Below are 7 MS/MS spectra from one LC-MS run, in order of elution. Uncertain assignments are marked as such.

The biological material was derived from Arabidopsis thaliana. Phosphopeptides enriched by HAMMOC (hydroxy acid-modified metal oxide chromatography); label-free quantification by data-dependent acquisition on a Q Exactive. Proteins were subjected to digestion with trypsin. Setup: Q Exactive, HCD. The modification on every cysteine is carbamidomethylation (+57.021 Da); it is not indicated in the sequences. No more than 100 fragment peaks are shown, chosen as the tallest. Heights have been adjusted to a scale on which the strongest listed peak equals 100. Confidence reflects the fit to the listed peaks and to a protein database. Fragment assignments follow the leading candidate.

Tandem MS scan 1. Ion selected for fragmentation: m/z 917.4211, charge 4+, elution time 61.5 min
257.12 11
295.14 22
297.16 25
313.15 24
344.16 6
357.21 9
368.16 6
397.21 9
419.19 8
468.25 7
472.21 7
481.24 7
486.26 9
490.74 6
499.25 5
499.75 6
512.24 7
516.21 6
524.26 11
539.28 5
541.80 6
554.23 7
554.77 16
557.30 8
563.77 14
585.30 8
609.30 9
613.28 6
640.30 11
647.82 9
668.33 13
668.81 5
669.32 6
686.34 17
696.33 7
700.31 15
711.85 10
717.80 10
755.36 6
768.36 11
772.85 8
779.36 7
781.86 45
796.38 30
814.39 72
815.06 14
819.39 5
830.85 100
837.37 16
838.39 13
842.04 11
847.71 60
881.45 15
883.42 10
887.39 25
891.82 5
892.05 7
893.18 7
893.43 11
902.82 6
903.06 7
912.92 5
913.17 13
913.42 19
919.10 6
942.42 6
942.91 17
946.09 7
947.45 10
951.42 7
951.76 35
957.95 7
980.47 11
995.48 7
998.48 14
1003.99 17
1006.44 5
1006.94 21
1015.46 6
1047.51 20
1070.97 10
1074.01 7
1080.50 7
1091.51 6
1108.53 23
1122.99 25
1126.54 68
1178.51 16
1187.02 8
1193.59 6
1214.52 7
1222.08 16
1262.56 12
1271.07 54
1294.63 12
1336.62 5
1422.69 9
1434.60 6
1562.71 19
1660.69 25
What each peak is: 257.12 is int(QQ), 295.14 is int(QPS-H2O), 297.16 is int(QPA), 313.15 is int(QPS), 344.16 is int(QSQ), 357.21 is b3+, 397.21 is y3+, 419.19 is y7++, 468.25 is b4-H2O+, 472.21 is int(QSQQ), 481.24 is int(PSQPA), 486.26 is b4+, 490.74 is b9-H2O++, 499.75 is b9++, 512.24 is int(PAQSQ), 524.26 is y9++, 539.28 is b5-H2O+, 554.23 is y14+++, 554.77 is b10-H2O++, 563.77 is b10++, 609.30 is int(PSQPAQ), 613.28 is y5+, 640.30 is y11-H3PO4++, 647.82 is b12++, 668.33 is b6-H2O+, 668.81 is y12-H3PO4++, 686.34 is b6+, 700.31 is y6+, 711.85 is b13++, 717.80 is y12++, 755.36 is b14++, 781.86 is y14-H3PO4++, 796.38 is b7-H2O+, 814.39 is b7+, 819.39 is b15++, 830.85 is y14++, 837.37 is y7+, 847.71 is y22+++, 883.42 is b16++, 887.39 is y15++, 893.43 is b8-H2O+, 912.92 is precursor-H2O++++, 913.17 is precursor-NH3++++, 913.42 is precursor-NH3++++ 13C, 942.42 is y16-H2O++, 942.91 is y16-NH3++, 947.45 is b17++, 951.42 is y16++, 951.76 is y25+++, 980.47 is b9-H2O+, 995.48 is b18-NH3++, 998.48 is b9+, 1003.99 is b18++, 1006.44 is y17-H2O++, 1006.94 is y17-NH3++, 1047.51 is y9+, 1070.97 is y18-NH3++, 1074.01 is y19-H3PO4++, 1108.53 is b10-H2O+, 1122.99 is y19++, 1126.54 is b10+, 1178.51 is y20-NH3++, 1187.02 is y20++, 1214.52 is y10+, 1222.08 is y22-H3PO4++, 1262.56 is y22-NH3++, 1271.07 is y22++, 1294.63 is b12+, 1336.62 is y12-H3PO4+, 1422.69 is b13+, 1434.60 is y12+, 1562.71 is y14-H3PO4+, 1660.69 is y14+
ID: EKVEAEQPSQPAQSQQQLPEGYS[+79.9663]PIHSSEYSK [99%]

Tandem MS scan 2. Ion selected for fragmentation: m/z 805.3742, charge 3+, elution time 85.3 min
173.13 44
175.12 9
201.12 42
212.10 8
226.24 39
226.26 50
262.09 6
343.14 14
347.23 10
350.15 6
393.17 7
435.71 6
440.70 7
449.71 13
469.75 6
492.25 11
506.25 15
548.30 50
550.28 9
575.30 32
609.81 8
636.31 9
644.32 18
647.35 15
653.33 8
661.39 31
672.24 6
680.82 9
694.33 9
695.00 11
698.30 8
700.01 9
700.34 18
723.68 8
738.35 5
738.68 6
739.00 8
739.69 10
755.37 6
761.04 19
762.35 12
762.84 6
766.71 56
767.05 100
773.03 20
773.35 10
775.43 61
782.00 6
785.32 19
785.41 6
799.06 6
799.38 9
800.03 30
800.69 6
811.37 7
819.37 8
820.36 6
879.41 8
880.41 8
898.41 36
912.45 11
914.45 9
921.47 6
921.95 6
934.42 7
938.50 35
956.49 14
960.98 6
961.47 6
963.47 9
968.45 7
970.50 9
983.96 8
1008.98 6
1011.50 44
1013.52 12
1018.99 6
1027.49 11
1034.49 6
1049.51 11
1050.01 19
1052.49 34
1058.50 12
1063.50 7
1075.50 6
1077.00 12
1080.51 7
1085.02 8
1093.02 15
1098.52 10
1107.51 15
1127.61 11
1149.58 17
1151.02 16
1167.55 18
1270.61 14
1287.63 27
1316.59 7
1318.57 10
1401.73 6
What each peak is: 173.13 is a2+, 201.12 is b2+, 212.10 is int(PN), 343.14 is b3-H2O+, 347.23 is y3+, 393.17 is b7++, 440.70 is b8-H2O++, 449.71 is b8++, 469.75 is y8++, 506.25 is b9++, 548.30 is y5+, 575.30 is y10++, 609.81 is y11-H3PO4++, 653.33 is y12-H3PO4++, 661.39 is y6+, 775.43 is y7+, 785.32 is b7+, 799.38 is precursor-H2O+++, 820.36 is b14++, 898.41 is b8+, 912.45 is y16++, 921.47 is y8-NH3+, 938.50 is y8+, 1011.50 is b9+, 1018.99 is y18-NH3++, 1027.49 is y18++, 1058.50 is y19-H3PO4++, 1080.51 is b10-H2O+, 1098.52 is b10+, 1107.51 is y19++, 1149.58 is y10+, 1151.02 is y20++, 1167.55 is b11-H3PO4+, 1316.59 is y11+
ID: LSCETGHLLSS[+79.9663]PNYNISNSLK [99%]

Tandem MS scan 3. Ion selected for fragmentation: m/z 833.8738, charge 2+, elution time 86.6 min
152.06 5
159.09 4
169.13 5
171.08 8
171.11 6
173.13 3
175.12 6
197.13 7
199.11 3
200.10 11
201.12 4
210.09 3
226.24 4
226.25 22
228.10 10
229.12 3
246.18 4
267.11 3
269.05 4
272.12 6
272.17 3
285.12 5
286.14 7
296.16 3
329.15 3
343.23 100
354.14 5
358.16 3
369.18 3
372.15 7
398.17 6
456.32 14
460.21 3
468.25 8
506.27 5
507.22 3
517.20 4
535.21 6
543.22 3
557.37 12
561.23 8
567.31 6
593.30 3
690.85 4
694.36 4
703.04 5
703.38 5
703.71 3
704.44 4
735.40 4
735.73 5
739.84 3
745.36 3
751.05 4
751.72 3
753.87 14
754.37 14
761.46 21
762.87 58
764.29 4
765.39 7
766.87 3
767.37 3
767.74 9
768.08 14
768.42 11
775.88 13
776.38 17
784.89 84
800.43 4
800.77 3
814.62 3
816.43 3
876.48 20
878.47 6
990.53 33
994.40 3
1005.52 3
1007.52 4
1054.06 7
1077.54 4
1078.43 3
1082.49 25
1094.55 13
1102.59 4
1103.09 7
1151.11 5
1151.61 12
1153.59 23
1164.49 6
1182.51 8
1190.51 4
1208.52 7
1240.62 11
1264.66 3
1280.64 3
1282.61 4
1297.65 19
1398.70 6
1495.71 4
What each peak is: 169.13 is int(PV-CO), 171.08 is b2-H3PO4+, 197.13 is int(PV), 246.18 is y2+, 269.05 is b2+, 272.12 is b3-H3PO4+, 329.15 is b4-H3PO4+, 343.23 is y3+, 456.32 is y4+, 557.37 is y5+, 690.85 is y13-H2O++, 704.44 is y6+, 761.46 is y7+, 784.89 is precursor-H3PO4++, 876.48 is y8+, 990.53 is y9+, 1153.59 is y10+, 1240.62 is y11+, 1297.65 is y12+, 1398.70 is y13+
ID: TS[+79.9663]TGSYNDGFTLPVK [65%]; T[+79.9663]STGSYNDGFTLPVK [30%]
The fragments leave the site open.

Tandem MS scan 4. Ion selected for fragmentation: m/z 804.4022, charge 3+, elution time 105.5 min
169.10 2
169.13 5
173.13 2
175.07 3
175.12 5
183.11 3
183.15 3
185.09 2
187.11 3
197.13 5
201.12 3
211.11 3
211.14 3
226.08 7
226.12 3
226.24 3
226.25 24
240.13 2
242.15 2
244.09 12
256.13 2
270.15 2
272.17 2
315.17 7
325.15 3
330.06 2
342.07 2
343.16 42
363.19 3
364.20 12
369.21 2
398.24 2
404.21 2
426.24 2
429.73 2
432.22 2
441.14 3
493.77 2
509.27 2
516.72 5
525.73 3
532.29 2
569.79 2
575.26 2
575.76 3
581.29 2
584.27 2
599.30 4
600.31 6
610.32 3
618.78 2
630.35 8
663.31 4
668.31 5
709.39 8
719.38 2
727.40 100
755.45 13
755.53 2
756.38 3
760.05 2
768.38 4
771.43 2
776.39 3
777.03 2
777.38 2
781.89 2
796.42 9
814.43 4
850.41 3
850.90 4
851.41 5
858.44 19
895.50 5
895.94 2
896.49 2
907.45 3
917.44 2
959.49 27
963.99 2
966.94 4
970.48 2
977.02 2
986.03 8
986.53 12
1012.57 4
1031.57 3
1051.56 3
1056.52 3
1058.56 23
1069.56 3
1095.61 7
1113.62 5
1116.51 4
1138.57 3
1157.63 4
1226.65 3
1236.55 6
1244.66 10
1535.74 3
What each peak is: 169.10 is int(PA), 169.13 is int(VP-CO), 173.13 is int(TV-CO), 175.07 is b2+, 183.11 is int(TV-H2O), 187.11 is int(VS), 197.13 is int(VP), 201.12 is int(TV), 244.09 is b3-H3PO4+, 256.13 is int(PAS), 342.07 is b3+, 343.16 is b4-H3PO4+, 363.19 is y3+, 364.20 is y7++, 426.24 is int(PASGL), 429.73 is y8++, 441.14 is b4+, 630.35 is y6+, 709.39 is y7-H2O+, 727.40 is y7+, 858.44 is y8+, 959.49 is y9+, 970.48 is b11-H3PO4+, 977.02 is y20-H2O++, 986.03 is y20++, 986.53 is y20++ 13C, 1058.56 is y10+, 1069.56 is b12-H3PO4+, 1157.63 is y11+, 1226.65 is y12-H2O+, 1236.55 is b13-H2O+, 1244.66 is y12+, 1535.74 is b16-H2O+
ID: SSS[+79.9663]VPASGLTTVSVVTMPPGLSEK [70%]; S[+79.9663]SSVPASGLTTVSVVTMPPGLSEK [20%]; SS[+79.9663]SVPASGLTTVSVVTMPPGLSEK [10%]
The fragments leave the site open.

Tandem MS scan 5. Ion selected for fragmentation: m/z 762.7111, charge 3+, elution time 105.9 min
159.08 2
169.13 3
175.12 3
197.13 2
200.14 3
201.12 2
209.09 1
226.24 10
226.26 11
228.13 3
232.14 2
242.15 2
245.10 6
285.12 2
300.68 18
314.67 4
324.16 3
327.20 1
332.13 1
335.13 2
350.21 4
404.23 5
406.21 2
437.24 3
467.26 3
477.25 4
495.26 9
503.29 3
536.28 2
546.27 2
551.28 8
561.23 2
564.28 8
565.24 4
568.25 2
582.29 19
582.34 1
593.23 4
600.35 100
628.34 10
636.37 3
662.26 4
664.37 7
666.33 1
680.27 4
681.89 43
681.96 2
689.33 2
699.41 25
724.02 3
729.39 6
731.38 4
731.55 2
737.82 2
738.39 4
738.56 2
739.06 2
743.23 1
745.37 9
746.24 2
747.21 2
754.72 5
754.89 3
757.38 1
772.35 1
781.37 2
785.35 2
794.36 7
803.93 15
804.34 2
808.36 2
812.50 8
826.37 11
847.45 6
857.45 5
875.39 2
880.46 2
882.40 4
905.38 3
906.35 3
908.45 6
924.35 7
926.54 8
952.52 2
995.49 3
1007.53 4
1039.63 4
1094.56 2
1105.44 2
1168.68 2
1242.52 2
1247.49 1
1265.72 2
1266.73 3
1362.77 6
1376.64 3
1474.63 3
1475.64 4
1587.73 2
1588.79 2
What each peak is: 159.08 is b2+, 169.13 is int(VP-CO), 175.12 is y1+, 197.13 is int(VP), 200.14 is int(LN-CO), 201.12 is int(LS), 228.13 is int(LN), 232.14 is y2+, 245.10 is int(PM[+15.9949]), 285.12 is b4-H3PO4+, 300.68 is y6++, 324.16 is int(PPE), 327.20 is int(NIV), 332.13 is int(SPM[+15.9949]), 350.21 is y7++, 404.23 is y4+, 437.24 is int(PPEL), 495.26 is b6-H3PO4+, 503.29 is y5+, 551.28 is int(PPELN), 565.24 is a6+, 568.25 is int(PM[+15.9949]PPE), 582.29 is b7-H3PO4+, 593.23 is b6+, 600.35 is y6+, 662.26 is b7-H2O+, 664.37 is int(PPELNI), 680.27 is b7+, 681.89 is y13++, 699.41 is y7+, 803.93 is y15++, 812.50 is y8+, 826.37 is b9-H3PO4+, 847.45 is y16++, 906.35 is b9-H2O+, 924.35 is b9+, 926.54 is y9+, 952.52 is y18++, 1039.63 is y10+, 1168.68 is y11+, 1247.49 is b12+, 1265.72 is y12+, 1266.73 is y12+ 13C, 1362.77 is y13+, 1376.64 is b14-H3PO4+, 1474.63 is b14+, 1475.64 is b14+ 13C, 1588.79 is b16-H3PO4+
ID: SAS[+79.9663]GPLSPM[+15.9949]PPELNIVPVATGR [85%]; S[+79.9663]ASGPLSPM[+15.9949]PPELNIVPVATGR [10%]
The fragments leave the site open.

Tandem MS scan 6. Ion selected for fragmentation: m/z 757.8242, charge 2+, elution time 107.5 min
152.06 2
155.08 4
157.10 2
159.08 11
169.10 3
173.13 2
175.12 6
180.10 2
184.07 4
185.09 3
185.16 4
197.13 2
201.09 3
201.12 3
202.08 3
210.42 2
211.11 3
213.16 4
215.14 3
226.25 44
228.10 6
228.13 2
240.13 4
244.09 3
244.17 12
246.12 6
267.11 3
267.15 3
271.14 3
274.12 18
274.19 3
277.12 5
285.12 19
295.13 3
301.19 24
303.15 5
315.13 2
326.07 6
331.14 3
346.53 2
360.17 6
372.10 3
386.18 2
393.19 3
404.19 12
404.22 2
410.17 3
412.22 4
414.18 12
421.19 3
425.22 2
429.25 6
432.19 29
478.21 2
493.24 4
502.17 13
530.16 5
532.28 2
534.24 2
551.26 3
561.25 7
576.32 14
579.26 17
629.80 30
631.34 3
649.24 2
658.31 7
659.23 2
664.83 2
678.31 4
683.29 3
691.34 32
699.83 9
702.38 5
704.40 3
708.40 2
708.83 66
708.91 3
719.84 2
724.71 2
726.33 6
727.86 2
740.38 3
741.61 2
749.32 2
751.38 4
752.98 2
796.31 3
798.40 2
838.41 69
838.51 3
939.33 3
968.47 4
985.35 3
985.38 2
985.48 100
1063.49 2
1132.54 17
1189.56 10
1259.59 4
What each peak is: 155.08 is int(GP), 159.08 is b2+, 228.10 is b3-H3PO4+, 244.17 is y2+, 285.12 is b4-H3PO4+, 301.19 is y3+, 326.07 is b3+, 372.10 is int(S[+79.9663]GF), 410.17 is int(FFD), 412.22 is y4-NH3+, 429.25 is y4+, 432.19 is b5-H3PO4+, 493.24 is y8++, 502.17 is a5+, 530.16 is b5+, 576.32 is y5+, 579.26 is b6-H3PO4+, 629.80 is y11-H3PO4++, 658.31 is y12-H3PO4++, 691.34 is y6+, 708.83 is precursor-H3PO4++, 726.33 is b7-H3PO4+, 838.41 is y7+, 939.33 is b8+, 985.48 is y8+, 1132.54 is y9+, 1189.56 is y10+
ID: TGS[+79.9663]GFFFDFQGPK [99%]

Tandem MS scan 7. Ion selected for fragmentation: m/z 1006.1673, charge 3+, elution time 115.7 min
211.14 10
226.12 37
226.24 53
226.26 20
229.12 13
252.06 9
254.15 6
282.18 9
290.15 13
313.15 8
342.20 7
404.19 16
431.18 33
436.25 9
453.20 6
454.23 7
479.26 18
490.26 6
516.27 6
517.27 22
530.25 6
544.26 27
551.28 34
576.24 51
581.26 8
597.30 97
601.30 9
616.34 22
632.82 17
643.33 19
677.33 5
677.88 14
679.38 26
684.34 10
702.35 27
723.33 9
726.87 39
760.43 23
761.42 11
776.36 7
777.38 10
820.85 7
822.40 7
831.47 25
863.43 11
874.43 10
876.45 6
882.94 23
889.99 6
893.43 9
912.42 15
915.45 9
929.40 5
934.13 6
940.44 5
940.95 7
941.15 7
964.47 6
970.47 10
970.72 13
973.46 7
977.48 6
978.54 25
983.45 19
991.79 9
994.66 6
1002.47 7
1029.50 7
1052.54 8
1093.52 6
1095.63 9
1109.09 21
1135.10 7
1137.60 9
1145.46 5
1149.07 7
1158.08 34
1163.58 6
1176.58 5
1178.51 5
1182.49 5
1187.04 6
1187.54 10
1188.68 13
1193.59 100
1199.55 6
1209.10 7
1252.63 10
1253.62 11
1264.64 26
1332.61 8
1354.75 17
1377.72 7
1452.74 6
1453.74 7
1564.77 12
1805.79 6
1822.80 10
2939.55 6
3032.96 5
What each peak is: 254.15 is int(PVG), 313.15 is int(PNT), 436.25 is int(PPQL), 454.23 is b5+, 551.28 is int(PPQLD), 601.30 is b6+, 677.88 is y14-H3PO4++, 684.34 is b7-H2O+, 702.35 is b7+, 726.87 is y14++, 760.43 is y8+, 777.38 is y15++, 831.47 is y9+, 874.43 is y17-NH3++, 882.94 is y17++, 940.44 is y18++, 978.54 is y10+, 1109.09 is y22-H3PO4++, 1137.60 is b11+, 1149.07 is y22-H2O++, 1158.08 is y22++, 1188.68 is y12+, 1252.63 is b12+, 1253.62 is b12+ 13C, 1354.75 is y14-H3PO4+, 1452.74 is y14+, 1453.74 is y14+ 13C, 1564.77 is b15+
ID: EAPVGFTPPQLDPNTPS[+79.9663]PIFAGSTGGLLR [90%]